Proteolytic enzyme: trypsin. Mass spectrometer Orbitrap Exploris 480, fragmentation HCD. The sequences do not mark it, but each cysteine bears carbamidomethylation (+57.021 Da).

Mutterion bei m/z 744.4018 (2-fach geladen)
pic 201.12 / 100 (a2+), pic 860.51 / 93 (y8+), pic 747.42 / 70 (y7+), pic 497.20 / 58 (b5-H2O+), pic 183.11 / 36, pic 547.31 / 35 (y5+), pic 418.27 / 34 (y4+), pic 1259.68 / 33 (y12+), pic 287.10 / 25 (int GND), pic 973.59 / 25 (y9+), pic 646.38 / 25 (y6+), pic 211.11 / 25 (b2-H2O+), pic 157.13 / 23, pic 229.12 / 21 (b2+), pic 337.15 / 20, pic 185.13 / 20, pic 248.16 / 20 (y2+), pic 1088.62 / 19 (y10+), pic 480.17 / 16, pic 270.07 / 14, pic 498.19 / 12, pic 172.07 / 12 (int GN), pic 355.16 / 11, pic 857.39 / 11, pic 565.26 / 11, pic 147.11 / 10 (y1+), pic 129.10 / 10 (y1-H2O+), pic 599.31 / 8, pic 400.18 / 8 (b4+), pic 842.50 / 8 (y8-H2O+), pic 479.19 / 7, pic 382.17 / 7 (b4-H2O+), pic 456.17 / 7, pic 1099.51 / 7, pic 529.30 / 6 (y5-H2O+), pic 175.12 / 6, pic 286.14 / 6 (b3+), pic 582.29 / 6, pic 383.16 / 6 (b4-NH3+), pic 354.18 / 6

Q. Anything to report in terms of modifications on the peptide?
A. None.

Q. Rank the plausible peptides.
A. EVGNDILTVEGLTK 99%

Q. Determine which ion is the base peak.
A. At m/z 201.12 the ion is a2+, which denotes the first 2 residues (EV), charge 1+, minus CO.

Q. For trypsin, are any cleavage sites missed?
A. The peptide contains none.